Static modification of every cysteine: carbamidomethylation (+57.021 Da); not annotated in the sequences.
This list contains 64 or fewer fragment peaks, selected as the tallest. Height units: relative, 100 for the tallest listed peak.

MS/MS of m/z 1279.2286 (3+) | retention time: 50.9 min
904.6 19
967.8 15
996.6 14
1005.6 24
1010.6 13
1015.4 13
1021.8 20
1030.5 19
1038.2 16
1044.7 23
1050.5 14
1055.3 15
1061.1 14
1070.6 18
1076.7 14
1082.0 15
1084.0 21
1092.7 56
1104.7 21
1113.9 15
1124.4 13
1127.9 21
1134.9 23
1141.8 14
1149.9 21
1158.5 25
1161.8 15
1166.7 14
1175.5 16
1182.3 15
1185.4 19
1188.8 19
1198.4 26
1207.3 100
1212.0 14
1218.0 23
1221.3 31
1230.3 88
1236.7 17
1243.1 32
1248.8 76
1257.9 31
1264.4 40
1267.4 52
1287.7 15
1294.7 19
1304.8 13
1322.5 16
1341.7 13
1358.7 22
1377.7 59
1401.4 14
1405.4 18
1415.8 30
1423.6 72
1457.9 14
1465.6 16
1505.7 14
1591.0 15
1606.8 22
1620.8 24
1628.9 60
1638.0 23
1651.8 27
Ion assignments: 904.6 y8, 1005.6 y9 +T, 1294.7 y11 +CE, 1423.6 y12 +E, 1651.8 y14 +ID, 1230.3 y20^2, 1287.7 y21^2 +D, 1638.0 y28^2, 1377.7 b12, 1207.3 b20^2, 1457.9 b24-18^2, 1221.3 b31^3 or y20-18^2
Candidate: CICKPGFQLASDGRYCRDIDECETPGICMNGR (0.90)
Chemical formula: C155H247N49O53S6 | Calculated monoisotopic mass: 3834.6463 Da | Explained intensity: 30% | Backbone bonds with an ion: 8 of 31 | Source protein: Fibrillin-1 isoform X1 (FBN1, A0ABM5EYF8) | Protein positions: 645-676 | Precursor neutral mass: 3834.664 Da | Stretches of unproven order: C1-K4, P5-S11, G13-D18, I19-D20, C22-E23, P25-R32

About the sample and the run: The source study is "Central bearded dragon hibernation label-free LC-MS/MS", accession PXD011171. Sample origin: Pogona vitticeps. Protein cleavage by trypsin. Mass spectrometer used: Orbitrap Fusion Lumos. The fragment scans are low resolution (about ±0.5 m/z).